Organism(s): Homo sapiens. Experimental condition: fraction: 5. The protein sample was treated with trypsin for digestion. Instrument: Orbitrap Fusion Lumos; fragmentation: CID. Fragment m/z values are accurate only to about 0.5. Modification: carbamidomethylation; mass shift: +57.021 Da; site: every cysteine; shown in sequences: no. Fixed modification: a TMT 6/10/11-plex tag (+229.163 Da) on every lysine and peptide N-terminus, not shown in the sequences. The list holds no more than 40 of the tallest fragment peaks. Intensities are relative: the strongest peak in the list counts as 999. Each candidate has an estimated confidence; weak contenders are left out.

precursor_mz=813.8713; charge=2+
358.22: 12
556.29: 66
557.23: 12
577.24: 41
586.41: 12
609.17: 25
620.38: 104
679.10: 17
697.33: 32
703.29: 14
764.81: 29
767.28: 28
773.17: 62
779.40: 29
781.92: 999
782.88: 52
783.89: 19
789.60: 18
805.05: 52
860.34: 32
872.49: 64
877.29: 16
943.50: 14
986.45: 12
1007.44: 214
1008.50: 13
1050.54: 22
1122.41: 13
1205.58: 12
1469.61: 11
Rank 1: QM[Oxidation]DFPGESSNNR
Match confidence: highly likely
Elemental formula: C63[13C]4H104N19[15N]O25S
Theoretical neutral mass: 1625.7307 Da
Mass error: -1.6 ppm
Matched intensity: 25%
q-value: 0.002
Protein match: Zinc finger protein 638 (ZNF638, Q14966)
Protein's organism: Homo sapiens
Measured neutral mass: 1625.728 Da
Peaks accounted for: y5 at 577.24; y8 at 860.34; y9 at 1007.44; b1 at 358.22; b3 at 620.38; b4 at 767.28; b7 at 1050.54; precursor-H2O²⁺ at 805.05; y9 isotope at 1008.50